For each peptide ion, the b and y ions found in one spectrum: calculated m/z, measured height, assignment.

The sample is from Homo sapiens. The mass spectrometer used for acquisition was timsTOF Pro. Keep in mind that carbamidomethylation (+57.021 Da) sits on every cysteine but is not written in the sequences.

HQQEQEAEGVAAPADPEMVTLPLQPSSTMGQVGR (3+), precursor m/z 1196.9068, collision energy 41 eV
331.2088 64 y3
639.7891 46 b12++
651.2845 33 b5
679.3483 53 y13++
735.8903 100 y14++
748.3770 29 y7
781.3475 34 b15++
835.4091 34 y8
1009.4496 45 b19++
1019.4938 43 y10
1037.4282 32 b9
1059.9735 44 b20++
1116.5155 67 b21++
1136.4967 20 b10
1147.5525 35 y11
1156.0747 70 y22++
1165.0419 38 b22++
1207.5338 32 b11
1278.5709 44 b12
1285.6132 25 b24++
1357.6892 50 y13
1446.6608 14 b14
1470.7733 27 y14
1561.6877 28 b15

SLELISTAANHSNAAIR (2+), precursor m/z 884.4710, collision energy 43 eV
201.1234 100 b2
330.1660 68 b3
430.2773 42 y4
443.2500 15 b4
544.3202 47 y5
556.3341 14 b5
768.4111 51 y7
882.4540 50 y8
886.4880 32 b9
953.4911 39 y9
1024.5283 36 y10
1125.5759 30 y11
1137.5898 5 b11
1212.6080 70 y12
1325.6920 19 y13
1567.8187 6 y15

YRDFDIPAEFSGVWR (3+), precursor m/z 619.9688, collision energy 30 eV
361.1983 50 y2
405.6927 100 b6++
460.2667 32 y3
517.2881 49 y4
581.3062 32 y10++
582.2671 54 b4
604.3202 46 y5
697.2940 64 b5
751.3886 50 y6
810.3781 51 b6
880.4312 45 y7
951.4683 27 y8
978.4680 30 b8
1048.5210 24 y9
1107.5105 43 b9

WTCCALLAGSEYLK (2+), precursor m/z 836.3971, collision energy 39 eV
288.1343 29 b2
423.2602 16 y3
448.1649 26 b3
552.3028 21 y4
608.1956 23 b4
639.3348 41 y5
679.2327 33 b5
696.3563 46 y6
767.3934 72 y7
792.3168 23 b6
880.4775 100 y8
905.4008 11 b7
976.4379 34 b8
993.5615 40 y9
1064.5986 17 y10
1120.4915 23 b10
1224.6293 25 y11
1384.6599 28 y12

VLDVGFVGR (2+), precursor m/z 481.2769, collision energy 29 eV
328.1867 79 b3
535.2987 75 y5
634.3671 100 y6
749.3940 60 y7
862.4781 90 y8

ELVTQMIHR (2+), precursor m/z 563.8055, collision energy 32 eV
243.1339 67 b2
312.1779 49 y2
342.2024 21 b3
425.2619 22 y3
556.3024 32 y4
684.3610 32 y5
785.4087 100 y6
884.4771 19 y7
952.4921 15 b8

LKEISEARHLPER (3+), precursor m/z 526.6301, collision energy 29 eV
286.1761 32 b5++
326.1823 50 y5++
371.2289 32 b3
401.2143 45 y3
504.2727 39 y8++
514.2984 45 y4
547.7887 43 y9++
604.3307 51 y10++
651.3573 100 y5
700.3876 49 b6
732.8995 54 y12++
1094.5702 40 y9
1207.6542 29 y10

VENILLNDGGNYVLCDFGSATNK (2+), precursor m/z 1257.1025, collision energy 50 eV
343.1612 72 b3
362.2034 47 y3
433.2405 60 y4
456.2453 61 b4
569.3293 77 b5
577.2940 86 y6
682.4134 100 b6
724.3624 93 y7
839.3893 67 y8
1025.5262 32 b10
1112.5040 64 y10
1211.5725 71 y11
1374.6359 28 y12
1602.7217 49 y15

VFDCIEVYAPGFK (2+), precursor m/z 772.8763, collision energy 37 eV
351.2027 60 y3
448.2554 31 y4
519.2925 100 y5
635.2858 60 b5
682.3559 52 y6
781.4243 55 y7
910.4669 44 y8
1023.5510 41 y9
1026.4601 51 b8
1183.5817 42 y10

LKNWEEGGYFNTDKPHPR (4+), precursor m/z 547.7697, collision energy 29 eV
272.1717 32 y2
356.2292 30 b3
409.2306 40 y3
425.7301 33 y7++
482.7516 43 y8++
506.2834 78 y4
539.2536 46 b9++
542.3085 33 b4
556.2858 100 y9++
634.3784 52 y5
637.8174 39 y10++
666.3282 69 y11++
671.3511 22 b5
694.8389 61 y12++
749.4053 10 y6
759.3602 24 y13++
823.8815 37 y14++
850.4530 18 y7
914.4366 26 b8
964.4959 14 y8
973.9426 37 y16++
1077.5000 23 b9

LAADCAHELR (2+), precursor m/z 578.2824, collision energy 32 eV
288.2030 52 y2
371.1925 65 b4
417.2456 39 y3
554.3045 100 y4
625.3416 49 y5
739.3192 47 b7
785.3723 44 y6
868.3618 53 b8
900.3992 87 y7
971.4363 43 y8
1042.4735 53 y9

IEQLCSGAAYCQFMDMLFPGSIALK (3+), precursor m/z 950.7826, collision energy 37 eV
331.2340 76 y3
484.2766 72 b4
644.3073 57 b5
661.8460 58 y12++
685.4243 63 y7
731.3392 17 b6
735.3802 66 y13++
788.3607 36 b7
832.4927 6 y8
859.3978 48 b8
930.4349 100 b9
945.5768 72 y9
996.4750 64 y17++
1076.6173 6 y10
1093.4983 66 b10
1191.6442 21 y11
1253.5289 28 b11
1381.5875 48 b12
1469.7531 33 y13
1528.6559 57 b13

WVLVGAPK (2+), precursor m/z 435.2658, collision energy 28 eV
244.1656 64 y2
286.1550 64 b2
315.2027 76 y3
372.2242 100 y4
471.2926 76 y5
584.3766 80 y6
683.4451 34 y7

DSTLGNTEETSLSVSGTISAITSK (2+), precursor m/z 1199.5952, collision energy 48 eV
417.1980 100 b4
519.3137 93 y5
588.2624 91 b6
606.3457 85 y6
719.4298 52 y7
820.4775 71 y8
877.4989 49 y9
964.5309 85 y10
1063.5994 63 y11
1150.6313 77 y12
1335.5911 29 b13
1350.7474 92 y14